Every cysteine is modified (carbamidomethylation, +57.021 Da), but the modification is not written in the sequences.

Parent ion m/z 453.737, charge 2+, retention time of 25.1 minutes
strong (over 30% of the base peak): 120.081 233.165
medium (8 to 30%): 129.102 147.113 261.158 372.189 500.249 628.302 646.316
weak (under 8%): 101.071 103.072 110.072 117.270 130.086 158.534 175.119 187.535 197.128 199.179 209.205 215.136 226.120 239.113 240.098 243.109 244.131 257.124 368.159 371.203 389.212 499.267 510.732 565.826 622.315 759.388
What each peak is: y1 +K at 147.11; y3 +QN at 389.21; y6 +LEQ at 759.39; b2 +FL at 261.16; b5 +EQQ at 646.32; y1-H2O at 129.10; y1-NH3 at 130.09; y2-NH3 at 244.13; y3-H2O at 371.20; b3-H2O at 372.19; b4-H2O at 500.25; b5-H2O at 628.30; a2 at 233.17; internal QN at 243.11; internal QQ at 257.12; immonium Q at 101.07; immonium F at 120.08
Interpretation: FLEQQNK
Certainty: medium, 80%

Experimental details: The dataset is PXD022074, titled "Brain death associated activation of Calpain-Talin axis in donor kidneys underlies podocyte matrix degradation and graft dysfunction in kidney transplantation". The sample under study is from Homo sapiens. Conditions of this sample: run type: fraction series; material: kidney cortex biopsy, pooled; fraction: gel slice 03. The digesting enzyme was trypsin. The mass spectrometer was Q Exactive HF.